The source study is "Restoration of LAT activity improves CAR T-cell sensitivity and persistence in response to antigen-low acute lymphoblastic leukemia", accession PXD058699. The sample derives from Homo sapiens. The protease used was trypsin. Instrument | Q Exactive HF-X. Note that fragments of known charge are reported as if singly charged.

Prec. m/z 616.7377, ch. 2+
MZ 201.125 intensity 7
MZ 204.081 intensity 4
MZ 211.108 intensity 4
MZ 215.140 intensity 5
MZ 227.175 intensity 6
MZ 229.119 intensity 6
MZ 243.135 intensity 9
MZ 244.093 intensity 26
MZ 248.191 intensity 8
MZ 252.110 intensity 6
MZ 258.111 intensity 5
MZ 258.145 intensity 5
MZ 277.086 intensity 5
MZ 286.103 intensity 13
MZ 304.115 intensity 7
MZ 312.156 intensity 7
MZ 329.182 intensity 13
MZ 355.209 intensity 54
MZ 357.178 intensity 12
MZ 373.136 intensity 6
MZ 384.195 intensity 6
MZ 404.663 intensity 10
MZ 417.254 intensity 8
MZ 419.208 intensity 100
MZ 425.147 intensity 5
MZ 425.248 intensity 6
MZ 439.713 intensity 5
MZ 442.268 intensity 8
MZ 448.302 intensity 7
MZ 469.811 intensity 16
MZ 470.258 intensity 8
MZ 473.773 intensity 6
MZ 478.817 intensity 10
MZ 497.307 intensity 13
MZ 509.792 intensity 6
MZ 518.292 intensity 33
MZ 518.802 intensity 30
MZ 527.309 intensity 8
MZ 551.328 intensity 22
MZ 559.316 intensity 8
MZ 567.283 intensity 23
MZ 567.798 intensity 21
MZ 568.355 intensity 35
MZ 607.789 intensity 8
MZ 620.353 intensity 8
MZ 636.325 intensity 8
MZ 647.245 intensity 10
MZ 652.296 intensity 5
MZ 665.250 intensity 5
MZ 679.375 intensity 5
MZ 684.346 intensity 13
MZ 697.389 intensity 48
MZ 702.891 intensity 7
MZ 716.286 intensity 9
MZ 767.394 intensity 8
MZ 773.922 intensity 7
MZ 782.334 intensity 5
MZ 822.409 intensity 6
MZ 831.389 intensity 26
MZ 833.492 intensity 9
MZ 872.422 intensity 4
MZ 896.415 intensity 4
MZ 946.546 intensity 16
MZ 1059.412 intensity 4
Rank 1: SSEM(ox)S(ph)PVPM(ox)R
Confidence: 90%
Mods: oxidation on M4, phosphorylation on S5 and oxidation on M9
Molecular formula: C45H78N13O21PS2
Calculated monoisotopic mass: 1231.4614 Da
Error: -0.5 ppm
Intensity explained: 30%
Source protein: Rap guanine nucleotide exchange factor 6 (RAPGEF6, Q8TEU7)
Taxon: Homo sapiens
Residues the ladder does not order: S1-E3, S5-V7, P8-R10
Peaks accounted for: 286.103 b3-H2O, 304.115 b3, 355.209 y3-CH4SO, 419.208 y3, 551.328 y5-CH4SO, 684.346 y6-H3PO4, 716.286 b7-H3PO4, 782.334 y6, 831.389 y7-H3PO4